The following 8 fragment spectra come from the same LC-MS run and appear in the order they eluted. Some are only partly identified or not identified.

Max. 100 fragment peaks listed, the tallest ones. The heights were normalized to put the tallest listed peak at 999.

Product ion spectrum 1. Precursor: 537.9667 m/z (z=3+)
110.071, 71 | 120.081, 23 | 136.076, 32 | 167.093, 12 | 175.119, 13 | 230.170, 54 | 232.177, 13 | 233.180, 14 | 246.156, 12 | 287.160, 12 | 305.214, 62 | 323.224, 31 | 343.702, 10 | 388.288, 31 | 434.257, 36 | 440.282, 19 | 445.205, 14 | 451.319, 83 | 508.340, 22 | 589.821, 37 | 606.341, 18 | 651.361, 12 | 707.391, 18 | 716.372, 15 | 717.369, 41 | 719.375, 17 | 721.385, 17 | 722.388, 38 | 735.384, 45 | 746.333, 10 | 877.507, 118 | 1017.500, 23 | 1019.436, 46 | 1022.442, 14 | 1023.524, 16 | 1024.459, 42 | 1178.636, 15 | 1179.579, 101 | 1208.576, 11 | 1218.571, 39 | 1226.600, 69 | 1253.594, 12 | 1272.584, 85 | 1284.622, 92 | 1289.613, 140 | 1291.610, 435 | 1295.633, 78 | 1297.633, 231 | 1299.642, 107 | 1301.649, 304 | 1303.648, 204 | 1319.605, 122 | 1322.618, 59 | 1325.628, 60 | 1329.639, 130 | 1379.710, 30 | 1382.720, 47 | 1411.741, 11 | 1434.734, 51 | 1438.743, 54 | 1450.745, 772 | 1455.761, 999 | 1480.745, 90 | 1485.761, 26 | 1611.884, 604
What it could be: unassigned
Precursor neutral mass: 1610.878 Da

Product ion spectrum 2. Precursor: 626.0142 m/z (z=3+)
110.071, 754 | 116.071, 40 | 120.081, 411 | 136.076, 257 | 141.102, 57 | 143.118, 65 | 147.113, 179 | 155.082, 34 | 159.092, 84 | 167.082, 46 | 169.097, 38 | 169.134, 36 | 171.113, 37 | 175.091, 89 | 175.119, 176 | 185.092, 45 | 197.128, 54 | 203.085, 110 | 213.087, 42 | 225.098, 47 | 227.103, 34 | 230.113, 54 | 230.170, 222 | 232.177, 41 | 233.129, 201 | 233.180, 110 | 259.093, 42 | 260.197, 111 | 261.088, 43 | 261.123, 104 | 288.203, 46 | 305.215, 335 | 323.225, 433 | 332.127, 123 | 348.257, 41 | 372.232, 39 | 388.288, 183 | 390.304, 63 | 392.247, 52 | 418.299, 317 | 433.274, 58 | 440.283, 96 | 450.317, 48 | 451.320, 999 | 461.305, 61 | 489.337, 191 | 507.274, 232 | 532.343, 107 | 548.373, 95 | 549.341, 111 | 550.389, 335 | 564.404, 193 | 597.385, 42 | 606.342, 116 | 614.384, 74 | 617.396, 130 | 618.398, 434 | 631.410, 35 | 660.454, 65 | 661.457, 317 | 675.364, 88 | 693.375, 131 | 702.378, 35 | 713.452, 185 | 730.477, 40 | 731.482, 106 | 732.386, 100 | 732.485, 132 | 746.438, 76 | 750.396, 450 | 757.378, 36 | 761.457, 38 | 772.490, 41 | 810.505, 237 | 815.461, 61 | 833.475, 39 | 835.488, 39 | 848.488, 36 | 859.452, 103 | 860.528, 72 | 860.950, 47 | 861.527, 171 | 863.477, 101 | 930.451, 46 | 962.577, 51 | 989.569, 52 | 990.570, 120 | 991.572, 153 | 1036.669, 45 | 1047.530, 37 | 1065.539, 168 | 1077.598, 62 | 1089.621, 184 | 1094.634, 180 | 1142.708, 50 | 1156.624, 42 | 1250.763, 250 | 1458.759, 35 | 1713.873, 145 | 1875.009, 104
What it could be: {"(tmtpro)-SDVSGLSDPYVK(tmtpro) picked at isotope +1": "90%"}
Matched intensity: 30%; Bond coverage: 10 of 11; Protein: Synaptotagmin-4 (Syt4, P50232); Location: 317-328; Organism: Rattus norvegicus; Precursor neutral mass: 1875.021 Da (M+1 peak)
Peak assignments:
451.320,y1
750.396,b5
550.389,y2
305.215,whole tag
136.076,Y immonium
810.505,y4
507.274,b2
713.452,y3
1065.539,b8
693.375,b4
606.342,b3
863.477,b6
732.386,b5-H2O
675.364,b4-H2O
392.247,b1
835.488,a6
1047.530,b8-H2O

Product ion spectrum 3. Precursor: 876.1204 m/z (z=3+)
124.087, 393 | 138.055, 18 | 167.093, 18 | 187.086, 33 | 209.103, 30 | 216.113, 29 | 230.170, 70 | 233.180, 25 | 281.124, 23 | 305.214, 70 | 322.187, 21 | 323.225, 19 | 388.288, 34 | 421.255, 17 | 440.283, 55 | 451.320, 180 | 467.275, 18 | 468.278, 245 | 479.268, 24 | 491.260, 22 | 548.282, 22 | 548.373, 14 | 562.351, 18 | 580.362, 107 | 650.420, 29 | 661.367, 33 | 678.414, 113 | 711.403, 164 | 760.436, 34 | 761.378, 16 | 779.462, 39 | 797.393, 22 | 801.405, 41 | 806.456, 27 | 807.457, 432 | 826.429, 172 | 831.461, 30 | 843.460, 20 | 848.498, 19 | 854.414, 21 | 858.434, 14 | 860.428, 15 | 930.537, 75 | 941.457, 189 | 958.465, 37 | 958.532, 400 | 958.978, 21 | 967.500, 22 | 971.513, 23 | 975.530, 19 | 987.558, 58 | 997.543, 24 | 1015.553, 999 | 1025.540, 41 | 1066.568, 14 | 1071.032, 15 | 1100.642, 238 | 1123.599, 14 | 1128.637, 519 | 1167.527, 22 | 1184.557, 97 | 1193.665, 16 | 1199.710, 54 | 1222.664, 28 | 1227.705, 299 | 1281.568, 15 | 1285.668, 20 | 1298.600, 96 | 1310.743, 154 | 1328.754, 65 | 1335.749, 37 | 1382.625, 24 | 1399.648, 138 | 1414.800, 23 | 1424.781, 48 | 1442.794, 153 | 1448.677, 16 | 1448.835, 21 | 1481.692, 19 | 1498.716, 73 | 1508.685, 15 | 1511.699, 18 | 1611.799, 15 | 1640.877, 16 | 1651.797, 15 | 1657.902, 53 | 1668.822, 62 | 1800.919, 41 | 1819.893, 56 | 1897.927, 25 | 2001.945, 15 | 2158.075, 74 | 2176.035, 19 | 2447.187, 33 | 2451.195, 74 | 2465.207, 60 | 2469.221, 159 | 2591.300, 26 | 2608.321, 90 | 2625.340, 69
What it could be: no reliable match
Precursor neutral mass: 2625.339 Da

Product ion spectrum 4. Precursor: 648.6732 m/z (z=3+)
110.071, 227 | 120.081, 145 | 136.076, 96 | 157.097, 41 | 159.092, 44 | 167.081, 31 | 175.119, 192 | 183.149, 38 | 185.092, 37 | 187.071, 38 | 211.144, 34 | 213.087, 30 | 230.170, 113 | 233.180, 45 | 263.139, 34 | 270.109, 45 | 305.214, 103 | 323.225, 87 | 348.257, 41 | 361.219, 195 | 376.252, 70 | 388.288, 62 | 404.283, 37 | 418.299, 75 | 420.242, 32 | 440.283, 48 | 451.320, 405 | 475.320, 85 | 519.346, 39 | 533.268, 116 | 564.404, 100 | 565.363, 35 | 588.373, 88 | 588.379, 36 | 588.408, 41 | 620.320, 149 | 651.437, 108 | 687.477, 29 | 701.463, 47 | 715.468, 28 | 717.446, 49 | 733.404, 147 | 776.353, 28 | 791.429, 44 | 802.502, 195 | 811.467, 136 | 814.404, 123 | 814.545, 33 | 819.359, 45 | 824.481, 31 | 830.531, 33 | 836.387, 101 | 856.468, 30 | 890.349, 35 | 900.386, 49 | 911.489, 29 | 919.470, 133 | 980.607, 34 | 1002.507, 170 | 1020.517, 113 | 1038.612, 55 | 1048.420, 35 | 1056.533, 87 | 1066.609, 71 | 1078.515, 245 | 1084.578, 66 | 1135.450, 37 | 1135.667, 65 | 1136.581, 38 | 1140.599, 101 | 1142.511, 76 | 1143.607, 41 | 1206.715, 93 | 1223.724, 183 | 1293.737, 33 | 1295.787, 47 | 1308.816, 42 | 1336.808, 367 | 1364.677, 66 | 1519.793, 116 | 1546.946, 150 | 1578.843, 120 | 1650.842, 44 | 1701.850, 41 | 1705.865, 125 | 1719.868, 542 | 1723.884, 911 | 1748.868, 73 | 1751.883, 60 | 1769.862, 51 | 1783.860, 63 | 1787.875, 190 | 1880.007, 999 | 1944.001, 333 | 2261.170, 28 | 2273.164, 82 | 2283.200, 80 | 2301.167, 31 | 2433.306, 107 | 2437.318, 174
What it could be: {"(tmtpro)-AVLVDLEPGTM(ox)DSVR with a sodium ion in place of a proton (+21.982 Da) (unlocalised)": "25%", "(tmtpro)-AVLVDLEP(ox)GTMDSVR with a sodium ion in place of a proton (+21.982 Da); the site is not settled": "15%"}
Same sequence; the site is what is uncertain.
Precursor neutral mass: 1942.998 Da
Peak assignments (first sequence):
1944.001,precursor
1078.515,y10-CH4SO
802.502,b5
361.219,y3
175.119,y1
1519.793,b12-CH4SO
305.214,whole tag
836.387,y8-CH4SO
475.320,b2
1142.511,y10
376.252,b1
1751.883,b14-H2O
900.386,y8
348.257,a1
588.408,b3
687.477,b4

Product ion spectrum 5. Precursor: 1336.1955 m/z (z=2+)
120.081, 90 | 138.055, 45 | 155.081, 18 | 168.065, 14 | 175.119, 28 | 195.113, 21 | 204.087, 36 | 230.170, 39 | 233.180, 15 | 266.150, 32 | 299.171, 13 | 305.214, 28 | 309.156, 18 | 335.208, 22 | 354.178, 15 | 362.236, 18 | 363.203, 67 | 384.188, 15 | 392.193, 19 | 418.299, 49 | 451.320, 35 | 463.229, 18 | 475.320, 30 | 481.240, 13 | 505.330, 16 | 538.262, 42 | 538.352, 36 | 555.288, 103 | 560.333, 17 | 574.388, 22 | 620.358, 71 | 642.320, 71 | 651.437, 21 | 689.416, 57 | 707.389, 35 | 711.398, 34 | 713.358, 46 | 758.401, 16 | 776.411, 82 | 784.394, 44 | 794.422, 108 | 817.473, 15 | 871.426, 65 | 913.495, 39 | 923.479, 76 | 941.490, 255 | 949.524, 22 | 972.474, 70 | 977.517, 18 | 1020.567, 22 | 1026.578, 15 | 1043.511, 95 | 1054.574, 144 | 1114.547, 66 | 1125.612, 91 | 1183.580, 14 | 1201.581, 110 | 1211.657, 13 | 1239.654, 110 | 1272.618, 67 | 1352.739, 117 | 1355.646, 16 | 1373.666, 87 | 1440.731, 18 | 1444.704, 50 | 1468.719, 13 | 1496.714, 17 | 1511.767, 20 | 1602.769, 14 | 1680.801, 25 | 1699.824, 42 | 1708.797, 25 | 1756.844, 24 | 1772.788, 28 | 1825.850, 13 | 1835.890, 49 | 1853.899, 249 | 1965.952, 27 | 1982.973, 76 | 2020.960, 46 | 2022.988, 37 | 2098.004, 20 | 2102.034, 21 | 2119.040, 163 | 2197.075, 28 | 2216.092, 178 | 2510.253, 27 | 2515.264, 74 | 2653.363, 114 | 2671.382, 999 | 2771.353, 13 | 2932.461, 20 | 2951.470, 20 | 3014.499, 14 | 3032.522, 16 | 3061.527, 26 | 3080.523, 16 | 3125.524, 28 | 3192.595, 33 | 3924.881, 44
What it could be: no confident match
Precursor neutral mass: 2670.376 Da

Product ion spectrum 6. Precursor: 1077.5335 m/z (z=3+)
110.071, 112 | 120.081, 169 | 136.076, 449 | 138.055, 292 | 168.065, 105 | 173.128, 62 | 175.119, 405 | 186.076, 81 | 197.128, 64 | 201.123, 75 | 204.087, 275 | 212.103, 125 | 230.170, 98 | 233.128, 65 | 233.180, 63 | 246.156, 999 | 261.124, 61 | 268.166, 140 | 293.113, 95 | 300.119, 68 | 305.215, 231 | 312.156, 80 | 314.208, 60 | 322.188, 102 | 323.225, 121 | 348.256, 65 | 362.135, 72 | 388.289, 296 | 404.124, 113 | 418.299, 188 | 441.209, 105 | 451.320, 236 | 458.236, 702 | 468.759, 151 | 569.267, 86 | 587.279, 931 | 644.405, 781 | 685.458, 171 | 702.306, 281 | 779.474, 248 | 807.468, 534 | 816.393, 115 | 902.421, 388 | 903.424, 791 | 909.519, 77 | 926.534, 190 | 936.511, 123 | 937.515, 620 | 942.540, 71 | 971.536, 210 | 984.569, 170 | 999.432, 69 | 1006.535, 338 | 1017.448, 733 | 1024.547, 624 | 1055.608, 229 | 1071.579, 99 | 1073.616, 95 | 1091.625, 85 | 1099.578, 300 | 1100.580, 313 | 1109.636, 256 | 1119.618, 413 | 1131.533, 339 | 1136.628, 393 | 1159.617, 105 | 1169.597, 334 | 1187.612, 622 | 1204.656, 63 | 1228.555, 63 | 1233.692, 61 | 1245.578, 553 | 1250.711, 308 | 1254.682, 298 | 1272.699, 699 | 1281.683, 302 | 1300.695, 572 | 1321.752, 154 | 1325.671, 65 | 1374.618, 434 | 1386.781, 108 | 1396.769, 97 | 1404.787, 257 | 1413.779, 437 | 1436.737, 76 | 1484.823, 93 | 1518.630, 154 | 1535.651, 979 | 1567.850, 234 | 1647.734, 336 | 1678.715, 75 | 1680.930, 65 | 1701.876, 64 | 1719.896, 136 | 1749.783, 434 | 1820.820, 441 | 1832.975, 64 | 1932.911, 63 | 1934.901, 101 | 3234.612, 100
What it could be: {"YPNK(tmtpro)YESIIATLC(cam)ENLDSLDEPDAR": "80%", "YPNK(tmtpro)EYSIIATLC(cam)ENLDSLDEPDAR": "10%"}
Two adjacent residues could be the other way round.
Precursor neutral mass: 3229.579 Da
Peak assignments (first sequence):
246.156,y2
587.279,y5
644.405,internal-PNK(tmtpro)
1017.448,y9
458.236,y4
807.468,b4
136.076,Y immonium
175.119,y1
902.421,y8
1100.580,b6 isotope
1281.683,b8-H2O
1099.578,b6
702.306,y6
779.474,a4
305.215,whole tag
936.511,internal-PNK(tmtpro)YE
404.124,internal-C(cam)EN
441.209,y4-NH3
1071.579,a6
569.267,y5-H2O
999.432,y9-H2O
1680.930,b12-NH3
233.128,a2
261.124,b2
314.208,internal-SII

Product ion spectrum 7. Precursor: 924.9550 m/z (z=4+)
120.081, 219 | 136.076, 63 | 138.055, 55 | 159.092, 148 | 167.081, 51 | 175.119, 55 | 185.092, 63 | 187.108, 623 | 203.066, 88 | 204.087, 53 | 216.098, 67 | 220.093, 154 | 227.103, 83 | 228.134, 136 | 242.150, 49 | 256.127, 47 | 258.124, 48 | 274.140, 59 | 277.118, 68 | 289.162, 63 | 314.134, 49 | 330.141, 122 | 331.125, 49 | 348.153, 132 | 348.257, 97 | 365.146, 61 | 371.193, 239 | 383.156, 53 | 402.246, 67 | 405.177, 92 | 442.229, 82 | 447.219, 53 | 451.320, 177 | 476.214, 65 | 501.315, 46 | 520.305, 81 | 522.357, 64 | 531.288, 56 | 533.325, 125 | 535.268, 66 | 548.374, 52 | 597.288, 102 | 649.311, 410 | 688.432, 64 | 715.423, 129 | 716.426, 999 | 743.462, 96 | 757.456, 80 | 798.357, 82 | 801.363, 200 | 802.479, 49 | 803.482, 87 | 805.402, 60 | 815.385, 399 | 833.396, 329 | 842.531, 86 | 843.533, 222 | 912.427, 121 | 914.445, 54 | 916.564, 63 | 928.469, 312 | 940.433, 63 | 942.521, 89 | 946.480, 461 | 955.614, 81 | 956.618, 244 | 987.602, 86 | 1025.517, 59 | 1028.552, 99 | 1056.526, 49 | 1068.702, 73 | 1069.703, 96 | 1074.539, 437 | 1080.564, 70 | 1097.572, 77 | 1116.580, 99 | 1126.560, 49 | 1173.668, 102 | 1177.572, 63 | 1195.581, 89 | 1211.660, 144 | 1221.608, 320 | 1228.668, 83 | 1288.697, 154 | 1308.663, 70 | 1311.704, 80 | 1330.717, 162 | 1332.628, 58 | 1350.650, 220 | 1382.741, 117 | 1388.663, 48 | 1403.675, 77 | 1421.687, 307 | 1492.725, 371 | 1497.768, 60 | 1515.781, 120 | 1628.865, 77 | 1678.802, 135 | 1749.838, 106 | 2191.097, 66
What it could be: {"(tmtpro)-DDNPSLQFEAAWALTNIASGTSEQTQAVVQSN": "90%"}
Matched intensity: 41%; Bond coverage: 15 of 31; Protein: Karyopherin subunit alpha 4 (Kpna4, F7FQB8); Location: 226-257; Organism: Rattus norvegicus; Precursor neutral mass: 3695.791 Da; Termini: one end was not made by the enzyme
Peak assignments:
946.480,b6
1074.539,b7
649.311,b3
815.385,b5-H2O
1492.725,b11
833.396,b5
1221.608,b8
928.469,b6-H2O
1421.687,b10
1350.650,b9
120.081,F immonium
220.093,y2
159.092,W immonium
1678.802,b12
348.153,y3
330.141,y3-H2O
1749.838,b13
405.177,internal-QFE
203.066,y2-NH3
1403.675,b10-H2O
216.098,internal-ASG
2191.097,b17
535.268,b2
476.214,internal-QFEA
805.402,a5
1332.628,b9-H2O
447.219,y4
331.125,y3-NH3
1056.526,b7-H2O

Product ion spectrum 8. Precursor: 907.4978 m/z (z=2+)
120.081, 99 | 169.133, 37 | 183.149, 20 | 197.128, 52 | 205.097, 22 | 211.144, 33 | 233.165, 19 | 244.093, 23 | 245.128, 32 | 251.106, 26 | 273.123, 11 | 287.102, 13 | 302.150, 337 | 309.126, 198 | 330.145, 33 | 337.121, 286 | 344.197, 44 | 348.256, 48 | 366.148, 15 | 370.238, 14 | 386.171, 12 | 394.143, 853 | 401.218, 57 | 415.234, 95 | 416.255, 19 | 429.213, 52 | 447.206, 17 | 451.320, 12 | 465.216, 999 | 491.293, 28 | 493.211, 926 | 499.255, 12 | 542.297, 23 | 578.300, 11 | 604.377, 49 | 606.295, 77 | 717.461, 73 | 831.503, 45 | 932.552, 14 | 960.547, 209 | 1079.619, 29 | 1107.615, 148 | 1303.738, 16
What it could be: {"(tmtpro)-WLLNEFPVFITM": "90%"}
Matched intensity: 14%; Bond coverage: 8 of 11; Protein: Contactin-1 (Cntn1, Q63198); Location: 172-183; Organism: Rattus norvegicus; Precursor neutral mass: 1812.981 Da; Termini: one end was not made by the enzyme
Peak assignments:
960.547,b5
1107.615,b6
120.081,F immonium
717.461,b3
604.377,b2
831.503,b4
1079.619,a6
491.293,b1
251.106,y2
1303.738,b8
932.552,a5

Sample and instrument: The analysed material came from Rattus norvegicus. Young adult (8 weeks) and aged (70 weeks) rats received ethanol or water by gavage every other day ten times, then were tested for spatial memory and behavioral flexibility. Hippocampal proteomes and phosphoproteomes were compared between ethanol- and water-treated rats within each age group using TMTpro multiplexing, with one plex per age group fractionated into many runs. Proteins were subjected to digestion with trypsin. Data were collected on Q Exactive HF.